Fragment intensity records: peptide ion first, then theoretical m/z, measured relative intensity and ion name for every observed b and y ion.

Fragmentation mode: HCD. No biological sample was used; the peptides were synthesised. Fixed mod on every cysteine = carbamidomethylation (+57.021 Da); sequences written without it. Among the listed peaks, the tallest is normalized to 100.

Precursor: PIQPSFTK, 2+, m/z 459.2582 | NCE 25
147.1128 | 8.1% [y1]
211.1441 | 58.0% [b2]
248.1605 | 7.7% [y2]
290.1605 | 0.2% [y5++]
339.2027 | 49.4% [b3]
354.1898 | 1.4% [y6++]
395.2289 | 3.7% [y3]
410.7318 | 3.4% [y7++]
436.2554 | 0.5% [b4]
482.2609 | 4.6% [y4]
523.2875 | 1.1% [b5]
579.3137 | 100.0% [y5]
670.3559 | 3.0% [b6]
707.3723 | 63.3% [y6]
771.4036 | 2.3% [b7]
820.4564 | 28.8% [y7]

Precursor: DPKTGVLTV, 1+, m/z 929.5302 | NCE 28
213.0870 | 1.6% [b2]
219.1339 | 0.7% [y2]
332.2180 | 1.0% [y3]
341.1819 | 5.6% [b3]
442.2296 | 6.5% [b4]
499.2511 | 2.9% [b5]
589.3555 | 3.4% [y6]
598.3195 | 19.5% [b6]
711.4036 | 19.7% [b7]
717.4505 | 8.3% [y7]
812.4512 | 9.6% [b8]
814.5033 | 100.0% [y8]

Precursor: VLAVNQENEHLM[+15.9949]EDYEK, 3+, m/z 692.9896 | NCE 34
147.1128 | 27.5% [y1]
213.1598 | 100.0% [b2]
276.1554 | 16.3% [y2]
284.1969 | 43.5% [b3]
439.2187 | 27.7% [y3]
540.7369 | 4.2% [y8++]
554.2457 | 14.9% [y4]
662.2797 | 6.7% [y10++]
683.2883 | 10.4% [y5]
726.8010 | 6.1% [y11++]
790.8303 | 5.7% [y12++]
830.3237 | 22.6% [y6]
847.8517 | 26.2% [y13++]
897.3860 | 10.8% [y14++]
901.4067 | 6.6% [b15++]
932.9045 | 15.3% [y15++]
943.4077 | 14.3% [y7]
1080.4667 | 13.9% [y8]
1209.5093 | 4.1% [y9]
1323.5521 | 9.2% [y10]
1452.5947 | 6.3% [y11]